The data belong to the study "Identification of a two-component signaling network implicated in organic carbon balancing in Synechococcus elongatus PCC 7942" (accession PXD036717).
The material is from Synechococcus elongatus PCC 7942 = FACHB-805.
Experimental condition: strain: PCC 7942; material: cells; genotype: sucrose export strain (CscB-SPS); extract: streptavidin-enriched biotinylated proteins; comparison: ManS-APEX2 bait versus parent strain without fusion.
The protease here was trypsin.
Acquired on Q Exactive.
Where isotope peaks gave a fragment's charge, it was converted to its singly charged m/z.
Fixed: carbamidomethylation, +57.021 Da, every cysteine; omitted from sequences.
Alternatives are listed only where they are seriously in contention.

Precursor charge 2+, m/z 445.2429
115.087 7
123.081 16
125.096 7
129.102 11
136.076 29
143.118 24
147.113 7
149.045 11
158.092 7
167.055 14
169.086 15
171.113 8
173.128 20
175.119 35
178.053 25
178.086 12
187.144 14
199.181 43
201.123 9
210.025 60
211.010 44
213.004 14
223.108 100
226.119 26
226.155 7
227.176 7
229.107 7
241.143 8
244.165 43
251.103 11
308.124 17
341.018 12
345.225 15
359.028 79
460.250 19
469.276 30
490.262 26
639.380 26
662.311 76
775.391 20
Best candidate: SYGLPQPK (95%)
Chemical formula: C41H64N10O12 | Calculated monoisotopic mass: 888.4705 Da | Error: +0.8 ppm | Observed mass: 888.471 Da | Residues the ladder does not order: S1-Y2, P5-Q6
Fragment assignments: 129.10 y1-H2O; 136.08 imm Y; 147.11 y1; 223.11 a2; 226.16 y2-H2O; 244.17 y2; 251.10 b2; 308.12 b3; 469.28 y4; 639.38 y6